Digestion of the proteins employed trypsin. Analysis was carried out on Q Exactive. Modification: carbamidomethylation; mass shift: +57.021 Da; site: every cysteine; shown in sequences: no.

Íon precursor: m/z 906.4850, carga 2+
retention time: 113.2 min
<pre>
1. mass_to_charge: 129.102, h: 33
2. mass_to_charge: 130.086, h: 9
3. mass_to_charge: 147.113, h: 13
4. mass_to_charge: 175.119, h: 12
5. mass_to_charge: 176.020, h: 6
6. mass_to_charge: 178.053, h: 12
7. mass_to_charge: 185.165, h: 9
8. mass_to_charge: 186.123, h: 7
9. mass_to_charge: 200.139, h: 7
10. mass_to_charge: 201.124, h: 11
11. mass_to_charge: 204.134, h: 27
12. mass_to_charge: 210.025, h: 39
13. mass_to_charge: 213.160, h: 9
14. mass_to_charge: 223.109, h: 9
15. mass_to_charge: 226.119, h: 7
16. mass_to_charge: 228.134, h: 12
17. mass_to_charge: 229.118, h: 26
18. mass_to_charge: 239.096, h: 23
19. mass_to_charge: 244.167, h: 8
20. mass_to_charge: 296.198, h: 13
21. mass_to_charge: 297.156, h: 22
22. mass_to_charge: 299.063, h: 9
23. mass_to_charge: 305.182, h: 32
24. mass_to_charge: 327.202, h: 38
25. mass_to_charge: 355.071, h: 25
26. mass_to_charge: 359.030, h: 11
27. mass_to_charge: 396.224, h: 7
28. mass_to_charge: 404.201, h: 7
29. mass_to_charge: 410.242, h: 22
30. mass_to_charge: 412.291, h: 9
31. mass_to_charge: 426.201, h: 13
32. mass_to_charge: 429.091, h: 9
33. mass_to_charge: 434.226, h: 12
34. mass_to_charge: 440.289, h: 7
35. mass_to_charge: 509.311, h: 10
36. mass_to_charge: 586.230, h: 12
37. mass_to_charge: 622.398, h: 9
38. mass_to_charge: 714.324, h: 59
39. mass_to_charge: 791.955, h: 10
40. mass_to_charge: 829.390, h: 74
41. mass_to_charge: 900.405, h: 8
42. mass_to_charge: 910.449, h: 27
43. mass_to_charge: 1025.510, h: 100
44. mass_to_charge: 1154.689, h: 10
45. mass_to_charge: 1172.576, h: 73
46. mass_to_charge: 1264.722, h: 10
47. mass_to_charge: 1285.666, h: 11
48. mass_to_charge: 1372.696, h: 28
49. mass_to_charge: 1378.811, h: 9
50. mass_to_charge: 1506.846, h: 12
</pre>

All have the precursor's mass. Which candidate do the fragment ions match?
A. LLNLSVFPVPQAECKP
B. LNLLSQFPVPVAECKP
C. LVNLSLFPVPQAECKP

Option C: LVNLSLFPVPQAECKP. The matched b and y ions number 5 for A, 3 for B and 10 for C.

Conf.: good, 90%
Peak identities: [(244.167, "y2"), (404.201, "y3"), (829.390, "y7"), (1025.510, "y9"), (1172.576, "y10"), (1285.666, "y11"), (1372.696, "y12"), (213.160, "b2"), (327.202, "b3"), (440.289, "b4"), (714.324, "y6-H2O"), (910.449, "y8-H2O"), (509.311, "b5-H2O"), (622.398, "b6-H2O"), (185.165, "a2"), (412.291, "a4"), (200.139, "internal NL-CO"), (201.124, "internal LS"), (226.119, "internal PQ"), (228.134, "internal NL"), (297.156, "internal PQA"), (396.224, "internal VPQA"), (426.201, "internal PQAE"), (586.230, "internal PQAEC")]